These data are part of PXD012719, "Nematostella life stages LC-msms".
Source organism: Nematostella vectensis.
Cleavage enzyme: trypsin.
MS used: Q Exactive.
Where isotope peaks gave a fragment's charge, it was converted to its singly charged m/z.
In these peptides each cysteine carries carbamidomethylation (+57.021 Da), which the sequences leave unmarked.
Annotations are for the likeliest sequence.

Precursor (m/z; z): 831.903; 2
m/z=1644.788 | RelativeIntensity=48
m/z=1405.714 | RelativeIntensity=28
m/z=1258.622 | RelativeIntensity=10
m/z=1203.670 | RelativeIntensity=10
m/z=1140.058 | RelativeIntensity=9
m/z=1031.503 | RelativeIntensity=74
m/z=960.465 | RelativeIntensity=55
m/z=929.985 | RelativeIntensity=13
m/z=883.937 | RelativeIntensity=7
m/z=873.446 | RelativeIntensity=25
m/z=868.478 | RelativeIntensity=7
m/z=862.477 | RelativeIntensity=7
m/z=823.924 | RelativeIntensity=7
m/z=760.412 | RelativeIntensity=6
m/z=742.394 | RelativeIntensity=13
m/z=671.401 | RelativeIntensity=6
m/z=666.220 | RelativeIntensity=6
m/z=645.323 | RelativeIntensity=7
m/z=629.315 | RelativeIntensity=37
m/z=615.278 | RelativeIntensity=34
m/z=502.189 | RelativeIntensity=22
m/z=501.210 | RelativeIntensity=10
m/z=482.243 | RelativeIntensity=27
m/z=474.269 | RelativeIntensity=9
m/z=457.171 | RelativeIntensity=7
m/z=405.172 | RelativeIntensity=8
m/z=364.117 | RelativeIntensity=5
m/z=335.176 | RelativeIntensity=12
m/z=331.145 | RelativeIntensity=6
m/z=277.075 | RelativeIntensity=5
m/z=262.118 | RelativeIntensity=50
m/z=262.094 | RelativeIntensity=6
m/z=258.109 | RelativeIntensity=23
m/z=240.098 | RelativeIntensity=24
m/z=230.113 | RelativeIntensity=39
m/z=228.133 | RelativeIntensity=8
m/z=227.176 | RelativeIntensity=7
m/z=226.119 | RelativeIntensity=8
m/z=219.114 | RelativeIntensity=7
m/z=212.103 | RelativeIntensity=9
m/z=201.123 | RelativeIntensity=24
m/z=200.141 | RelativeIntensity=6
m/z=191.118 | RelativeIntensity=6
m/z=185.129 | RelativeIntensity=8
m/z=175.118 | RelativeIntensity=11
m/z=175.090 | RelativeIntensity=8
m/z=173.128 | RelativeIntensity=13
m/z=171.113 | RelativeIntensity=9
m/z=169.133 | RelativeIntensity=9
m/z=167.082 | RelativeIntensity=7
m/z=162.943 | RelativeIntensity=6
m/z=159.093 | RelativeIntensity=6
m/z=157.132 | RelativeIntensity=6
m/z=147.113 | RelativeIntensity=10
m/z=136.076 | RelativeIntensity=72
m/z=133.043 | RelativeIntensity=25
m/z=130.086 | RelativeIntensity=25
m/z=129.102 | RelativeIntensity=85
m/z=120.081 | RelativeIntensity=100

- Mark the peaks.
  y1+ +K (147.113); y3+ +GM (335.176); y4+ +F (482.243); y5+ +F (629.315); y6+ +L (742.394); y7+ +M (873.446); y8+ +S (960.465); y9+ +A (1031.503); y11+ +NL (1258.622); y12+ +F (1405.714); b2+ +QE (258.109); b3+ +F (405.172); y1-H2O+ (129.102); y1-NH3+ (130.086); b2-H2O+ (240.098); b4-H2O+ (501.210); b4-NH3+ (502.189); b5-NH3+ (615.278); a2+ (230.113); LA-CO internal (157.132); LA internal (185.129); NL-CO internal (200.141); NL internal (228.133); FN internal (262.118); imm(F) (120.081)

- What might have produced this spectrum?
  QEFNLASMLFFGMK
Confidence: near certain

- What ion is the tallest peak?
  The signal at m/z 120.081 corresponds to imm(F), namely the immonium ion of phenylalanine.

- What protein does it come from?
  ATP synthase subunit gamma (NEMVEDRAFT_v1g239595, A7RNI6), residues 228 to 241.

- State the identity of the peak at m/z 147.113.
  The ion y1+ gives the peak at m/z 147.113; it corresponds to the last residue (K), charge 1+.

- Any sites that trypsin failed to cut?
  No site was missed.